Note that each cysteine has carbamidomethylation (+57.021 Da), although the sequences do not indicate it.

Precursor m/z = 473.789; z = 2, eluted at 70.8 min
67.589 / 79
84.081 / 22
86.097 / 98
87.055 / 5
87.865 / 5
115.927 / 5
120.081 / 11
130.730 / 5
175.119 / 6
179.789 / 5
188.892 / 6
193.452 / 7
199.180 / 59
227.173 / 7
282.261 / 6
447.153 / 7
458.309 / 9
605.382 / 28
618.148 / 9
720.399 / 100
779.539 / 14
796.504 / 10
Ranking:
* LIDFGLIR, good
PTMs: none
Elemental formula: C45H75N11O11
Bonds covered: 4 of 7
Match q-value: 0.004
Neutral mass: 945.563 Da
What each peak is:
175.119,y1 +R
458.309,y4 +GLI
605.382,y5 +F
720.399,y6 +D
227.173,b2 +LI
199.180,a2
86.097,Imm-L/I
120.081,Imm-F

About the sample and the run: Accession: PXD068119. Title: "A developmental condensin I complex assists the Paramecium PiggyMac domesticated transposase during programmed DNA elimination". organism=Paramecium tetraurelia. The peptides come from proteins digested with trypsin. For these measurements the instrument was timsTOF Pro 2.